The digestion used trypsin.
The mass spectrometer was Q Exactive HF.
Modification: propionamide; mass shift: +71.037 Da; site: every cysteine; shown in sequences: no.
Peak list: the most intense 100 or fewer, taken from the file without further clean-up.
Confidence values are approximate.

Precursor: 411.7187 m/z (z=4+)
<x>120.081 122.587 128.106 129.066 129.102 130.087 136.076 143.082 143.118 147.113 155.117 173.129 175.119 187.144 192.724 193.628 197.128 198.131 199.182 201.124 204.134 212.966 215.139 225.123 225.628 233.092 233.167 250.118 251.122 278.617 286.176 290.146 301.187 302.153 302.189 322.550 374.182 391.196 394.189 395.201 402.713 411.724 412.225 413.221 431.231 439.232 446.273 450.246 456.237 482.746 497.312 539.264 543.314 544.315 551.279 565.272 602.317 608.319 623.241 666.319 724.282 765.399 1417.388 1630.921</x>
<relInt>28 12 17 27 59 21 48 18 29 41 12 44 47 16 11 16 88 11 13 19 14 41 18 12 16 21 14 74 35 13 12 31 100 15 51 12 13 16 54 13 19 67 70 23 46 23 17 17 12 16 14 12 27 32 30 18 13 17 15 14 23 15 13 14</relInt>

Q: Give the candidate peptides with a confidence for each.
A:
  QISTLHAQVTDM[+15.9949]RK 99%

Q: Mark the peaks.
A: y1-H2O at 129.102, y1-NH3 at 130.087, y1 at 147.113, y3-CH4SO++ at 193.628, b2-NH3 at 225.123, y3++ at 225.628, a3 at 301.187, b8-H2O++ at 431.231, y11+++ at 439.232, y3 at 450.246, y8++ at 482.746, b5 at 543.314, y9++ at 551.279, y4 at 565.272, y5 at 666.319, y6 at 765.399